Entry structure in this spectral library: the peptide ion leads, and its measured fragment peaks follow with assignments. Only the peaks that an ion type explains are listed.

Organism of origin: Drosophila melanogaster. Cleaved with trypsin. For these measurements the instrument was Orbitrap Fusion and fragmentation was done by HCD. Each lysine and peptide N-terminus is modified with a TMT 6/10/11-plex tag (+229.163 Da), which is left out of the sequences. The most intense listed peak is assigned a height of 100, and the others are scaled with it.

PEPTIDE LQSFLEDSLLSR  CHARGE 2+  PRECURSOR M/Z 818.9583
<pre>
* mz = 230.170, y = 100, id = intact tag
* mz = 120.081, y = 41, id = F immonium
* mz = 343.254, y = 30, id = b1
* mz = 315.259, y = 18, id = a1
* mz = 575.350, y = 17, id = y5
* mz = 175.119, y = 14, id = y1
* mz = 471.312, y = 7, id = b2
* mz = 1062.565, y = 6, id = b7
* mz = 705.411, y = 6, id = b4
* mz = 1149.597, y = 6, id = b8
* mz = 1294.661, y = 5, id = y11
* mz = 1166.602, y = 5, id = y10
* mz = 558.344, y = 3, id = b3
* mz = 810.450, y = 3, id = precursor-NH3^2
</pre>
Reliability: secure, 99%

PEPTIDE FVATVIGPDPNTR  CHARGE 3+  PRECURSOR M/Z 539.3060
<pre>
* mz = 487.262, y = 100, id = y4
* mz = 648.393, y = 50, id = b4
* mz = 630.383, y = 32, id = b4-H2O
* mz = 747.462, y = 24, id = b5
* mz = 756.365, y = 23, id = y7
* mz = 547.345, y = 23, id = b3
* mz = 476.308, y = 15, id = b2
* mz = 729.452, y = 14, id = b5-H2O
* mz = 699.344, y = 12, id = y6
* mz = 377.239, y = 10, id = b1
* mz = 602.291, y = 8, id = y5
* mz = 470.237, y = 8, id = y4-NH3
* mz = 869.450, y = 6, id = y8
* mz = 719.467, y = 6, id = a5
* mz = 213.087, y = 6, id = internal PD
* mz = 350.175, y = 5, id = y6^2
* mz = 620.398, y = 4, id = a4
* mz = 270.109, y = 4, id = internal GPD
* mz = 175.119, y = 4, id = y1
* mz = 230.170, y = 4, id = intact tag
* mz = 185.092, y = 4, id = internal PD-CO
* mz = 155.082, y = 3, id = internal GP
* mz = 212.103, y = 3, id = internal PN
* mz = 448.313, y = 3, id = a2
* mz = 349.244, y = 2, id = a1
* mz = 244.135, y = 2, id = y4^2
* mz = 313.151, y = 2, id = internal PNT
* mz = 373.183, y = 2, id = y3-NH3
* mz = 860.547, y = 2, id = b6
* mz = 739.338, y = 2, id = y7-NH3
* mz = 276.167, y = 2, id = y2
* mz = 390.210, y = 2, id = y3
* mz = 378.686, y = 2, id = y7^2
* mz = 469.253, y = 2, id = y4-H2O
* mz = 519.350, y = 1, id = a3
* mz = 585.264, y = 1, id = y5-NH3
* mz = 259.140, y = 1, id = y2-NH3
* mz = 917.568, y = 1, id = b7
</pre>
Reliability: secure, 99%

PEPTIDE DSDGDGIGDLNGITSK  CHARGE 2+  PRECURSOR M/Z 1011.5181
<pre>
* mz = 230.169, y = 100, id = intact tag
* mz = 547.254, y = 58, id = b3
* mz = 719.302, y = 58, id = b5
* mz = 1061.455, y = 39, id = b9
* mz = 564.354, y = 37, id = y3
* mz = 376.274, y = 36, id = y1
* mz = 463.306, y = 24, id = y2
* mz = 776.325, y = 24, id = b6
* mz = 345.196, y = 21, id = b1
* mz = 961.586, y = 20, id = y7
* mz = 1133.632, y = 19, id = y9
* mz = 889.406, y = 18, id = b7
* mz = 734.458, y = 17, id = y5
* mz = 848.501, y = 16, id = y6
* mz = 1303.738, y = 15, id = y11
* mz = 861.412, y = 11, id = a7
* mz = 1476.788, y = 9, id = y13 M+1
* mz = 432.228, y = 9, id = b2
* mz = 1289.584, y = 8, id = b11 M+1
* mz = 1288.580, y = 7, id = b11
* mz = 1003.014, y = 7, id = precursor-NH3^2
* mz = 831.476, y = 6, id = y6-NH3
* mz = 1475.786, y = 6, id = y13
* mz = 1458.688, y = 4, id = b13
* mz = 1346.609, y = 4, id = b12 M+1
* mz = 604.277, y = 3, id = b4
* mz = 1076.608, y = 3, id = y8
* mz = 1345.608, y = 3, id = b12
* mz = 701.291, y = 2, id = b5-H2O
* mz = 404.233, y = 2, id = a2
* mz = 677.440, y = 2, id = y4
* mz = 1002.514, y = 2, id = precursor-H2O^2
</pre>
Reliability: secure, 99%

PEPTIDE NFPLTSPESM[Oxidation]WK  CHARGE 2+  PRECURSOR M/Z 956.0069
<pre>
* mz = 230.169, y = 100, id = intact tag
* mz = 344.212, y = 65, id = b1
* mz = 491.280, y = 60, id = b2
* mz = 463.285, y = 49, id = a2
* mz = 376.274, y = 48, id = y1
* mz = 924.005, y = 40, id = precursor-CH4SO^2
* mz = 958.516, y = 35, id = y6-CH4SO
* mz = 1356.730, y = 24, id = y10-CH4SO
* mz = 1045.547, y = 17, id = y7-CH4SO
* mz = 562.353, y = 17, id = y2
* mz = 701.415, y = 15, id = b4
* mz = 802.463, y = 14, id = b5
* mz = 316.217, y = 13, id = a1
* mz = 889.495, y = 12, id = b6
* mz = 732.421, y = 12, id = y4-CH4SO
* mz = 1146.594, y = 11, id = y8-CH4SO
* mz = 588.332, y = 9, id = b3
* mz = 1022.514, y = 9, id = y6
* mz = 796.422, y = 7, id = y4
* mz = 673.420, y = 7, id = a4
* mz = 1259.678, y = 6, id = y9-CH4SO
* mz = 1202.621, y = 6, id = b9
* mz = 645.390, y = 6, id = y3-CH4SO
* mz = 1115.587, y = 5, id = b8
* mz = 1504.795, y = 5, id = y11-CH4SO M+1
* mz = 1109.546, y = 5, id = y7
* mz = 861.501, y = 5, id = a6
* mz = 871.484, y = 5, id = b6-H2O
* mz = 120.080, y = 4, id = F immonium
* mz = 1503.797, y = 4, id = y11-CH4SO
</pre>
Reliability: secure, 99%